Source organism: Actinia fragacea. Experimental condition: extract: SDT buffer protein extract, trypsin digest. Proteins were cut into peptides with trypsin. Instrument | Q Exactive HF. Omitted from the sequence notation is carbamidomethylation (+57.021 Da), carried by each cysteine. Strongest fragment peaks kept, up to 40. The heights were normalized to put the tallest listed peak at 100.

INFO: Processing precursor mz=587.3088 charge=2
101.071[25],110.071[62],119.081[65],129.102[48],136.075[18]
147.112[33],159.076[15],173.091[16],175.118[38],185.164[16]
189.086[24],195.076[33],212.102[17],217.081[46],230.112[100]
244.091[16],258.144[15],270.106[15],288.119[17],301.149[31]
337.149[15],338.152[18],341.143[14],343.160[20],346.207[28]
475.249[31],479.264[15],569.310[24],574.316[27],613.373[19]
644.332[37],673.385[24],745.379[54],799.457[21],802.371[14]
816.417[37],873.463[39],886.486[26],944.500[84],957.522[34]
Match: SEASWNVRPK
Estimated probability: 90%
Close rivals: none
Chemical formula: C51H80N16O16 | Backbone bonds with an ion: 5 of 9 | Neutral mass: 1172.603 Da | Termini: one end was not made by the enzyme
Peak annotations: 129.102 -> y1-H2O+; 147.112 -> y1+; 189.086 -> a2+; 217.081 -> b2+; 270.106 -> b3-H2O+; 288.119 -> b3+; 479.264 -> y8++; 613.373 -> y5+; 799.457 -> y6+; 886.486 -> y7+; 957.522 -> y8+